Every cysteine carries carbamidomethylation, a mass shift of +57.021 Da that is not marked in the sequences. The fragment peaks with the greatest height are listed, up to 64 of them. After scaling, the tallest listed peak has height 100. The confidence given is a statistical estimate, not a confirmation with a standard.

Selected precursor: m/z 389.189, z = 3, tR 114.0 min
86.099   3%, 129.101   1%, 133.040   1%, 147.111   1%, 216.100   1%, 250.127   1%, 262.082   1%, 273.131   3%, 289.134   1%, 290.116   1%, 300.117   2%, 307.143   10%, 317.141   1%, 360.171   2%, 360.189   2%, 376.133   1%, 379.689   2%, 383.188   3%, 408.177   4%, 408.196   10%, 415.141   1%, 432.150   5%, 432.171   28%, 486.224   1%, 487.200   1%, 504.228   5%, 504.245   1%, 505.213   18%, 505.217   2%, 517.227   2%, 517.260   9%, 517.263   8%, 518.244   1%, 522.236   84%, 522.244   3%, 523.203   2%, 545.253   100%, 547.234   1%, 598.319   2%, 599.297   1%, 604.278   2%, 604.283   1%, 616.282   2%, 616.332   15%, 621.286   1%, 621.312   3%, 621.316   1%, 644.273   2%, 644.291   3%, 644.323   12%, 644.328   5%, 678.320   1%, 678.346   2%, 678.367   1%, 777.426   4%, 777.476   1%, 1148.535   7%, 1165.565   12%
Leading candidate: CRDLVNTCK
Probability correct: 0.99
Lower-ranked matches: none found
PTMs: only the fixed ones | Calculated monoisotopic mass: 1164.5380 Da | Intensity explained: 82% | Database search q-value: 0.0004 | Order not fixed by the main ion series: C1-R2
Annotation:
ion	m/z
y1 +K	147.111
y2 +C	307.143
y3 +T	408.196
y4 +N	522.236
y5 +V	621.312
b2 +CR	317.141
b3 +D	432.171
b4 +L	545.253
b4++	273.131
b5 +V	644.323
b6++ +N	379.689
y1-H2O	129.101
y2-H2O	289.134
y2-NH3	290.116
y4-H2O	504.228
y4-NH3	505.213
y5-NH3	604.278
b2-NH3	300.117
b3-NH3	415.141
a1	133.040
a4	517.260
a5	616.332
prec-H2O+++	383.188
prec	1165.565
int NT	216.100
int NTC	376.133
imm. L/I	86.099

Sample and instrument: Organism of origin: Xenopus laevis. The peptides come from proteins digested with trypsin.